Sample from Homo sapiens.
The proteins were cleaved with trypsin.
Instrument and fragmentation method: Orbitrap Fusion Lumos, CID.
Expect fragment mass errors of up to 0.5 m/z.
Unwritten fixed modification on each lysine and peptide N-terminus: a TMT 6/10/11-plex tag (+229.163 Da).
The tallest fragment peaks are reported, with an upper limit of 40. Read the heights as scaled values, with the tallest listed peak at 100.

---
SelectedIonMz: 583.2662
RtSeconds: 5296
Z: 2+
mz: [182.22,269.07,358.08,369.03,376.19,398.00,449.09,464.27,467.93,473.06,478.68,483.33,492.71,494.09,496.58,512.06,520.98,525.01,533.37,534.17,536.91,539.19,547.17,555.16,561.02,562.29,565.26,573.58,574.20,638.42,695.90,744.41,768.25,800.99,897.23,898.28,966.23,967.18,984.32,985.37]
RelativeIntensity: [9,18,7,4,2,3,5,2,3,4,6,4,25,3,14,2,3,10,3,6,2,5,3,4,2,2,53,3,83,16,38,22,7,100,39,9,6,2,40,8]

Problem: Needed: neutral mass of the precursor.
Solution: In daltons, 1164.518, from (m/z − 1.00728) × 2.

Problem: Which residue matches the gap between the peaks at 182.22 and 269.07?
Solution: The gap amounts to 86.85; the matching residue is serine (S) at residue mass 87.03.

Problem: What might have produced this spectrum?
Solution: FFDEESY
Estimated confidence: highly likely, 85%

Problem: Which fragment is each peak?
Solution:
m/z 182.22: y1+
m/z 269.07: y2+
m/z 398.00: y3+
m/z 574.20: precursor-H2O++
m/z 768.25: b4+
m/z 897.23: b5+
m/z 898.28: b5+ isotope
m/z 966.23: b6-H2O+
m/z 967.18: b6-H2O+ isotope
m/z 984.32: b6+
m/z 985.37: b6+ isotope

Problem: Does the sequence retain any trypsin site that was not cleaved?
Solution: No.

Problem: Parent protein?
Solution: Translocon-associated protein subunit delta (SSR4, P51571), residues 106 to 112.

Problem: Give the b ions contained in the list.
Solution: b4, b5 and b6.